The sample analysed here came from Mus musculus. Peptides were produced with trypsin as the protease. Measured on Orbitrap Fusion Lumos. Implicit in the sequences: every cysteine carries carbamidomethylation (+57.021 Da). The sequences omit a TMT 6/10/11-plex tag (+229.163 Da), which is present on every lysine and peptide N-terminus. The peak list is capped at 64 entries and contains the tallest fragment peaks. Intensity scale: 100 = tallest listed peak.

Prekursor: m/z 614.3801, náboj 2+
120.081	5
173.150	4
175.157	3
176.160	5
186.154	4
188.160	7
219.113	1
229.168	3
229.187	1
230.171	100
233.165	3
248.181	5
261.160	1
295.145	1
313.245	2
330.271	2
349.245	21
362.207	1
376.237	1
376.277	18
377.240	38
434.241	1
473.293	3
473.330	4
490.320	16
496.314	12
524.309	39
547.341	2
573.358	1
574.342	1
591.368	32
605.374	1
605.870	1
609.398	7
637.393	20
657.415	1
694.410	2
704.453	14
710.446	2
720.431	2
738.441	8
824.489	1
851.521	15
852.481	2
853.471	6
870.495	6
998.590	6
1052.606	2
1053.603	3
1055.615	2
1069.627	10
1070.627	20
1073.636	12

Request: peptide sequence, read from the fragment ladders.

The neutral mass is 1226.746 Da for the 2+ precursor at m/z 614.3801.

y series, C-terminal residue first, counted from water plus a proton (19.018):
y1 376.277: +357.259 = K(+229.16)
y? 490.320: +114.043 = perhaps N, or G + G
y? 591.368: +101.048 = T
y? 704.453: +113.085 = L/I
y? 851.521: +147.068 = F
MH+ minus the last y ion: 376.23 = F with the terminal +229.16

b series, reading in from the N-terminus, initial value a proton (1.007):
b1 377.240: +376.233 = F with the terminal +229.16
b2 524.309: +147.069 = F
b3 637.393: +113.084 = L/I
b4 738.441: +101.048 = T
b? 852.481: +114.040 = perhaps N, or G + G
From the final b ion to the whole peptide (MH+ minus water): 357.26 = K(+229.16)

The steps fix FFLT[gap 114.040]K, where a mass stands for residues that they leave open. Read L as L or I.

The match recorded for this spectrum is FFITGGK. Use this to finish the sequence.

GG accounts for the 114.040 gap (calc. 114.043).
Peptide mass: 1226.743 Da (calculated).

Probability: 98%
Fragment matches:
y1+	376.28
y3+	490.32
y4+	591.37
y5+	704.45
y6+	851.52
b1+	377.24
b2+	524.31
b3+	637.39
b4+	738.44
b6+	852.48
y3-NH3+	473.29
y4-H2O+	573.36
y4-NH3+	574.34
b4-H2O+	720.43
a1+	349.25
a2+	496.31
a3+	609.40
a4+	710.45
a6+	824.49
prec-H2O++	605.37
prec-NH3++	605.87
int(FI-CO)	233.17
int(FI)	261.16
int(FIT)	362.21
F immonium	120.08
tag ion	230.17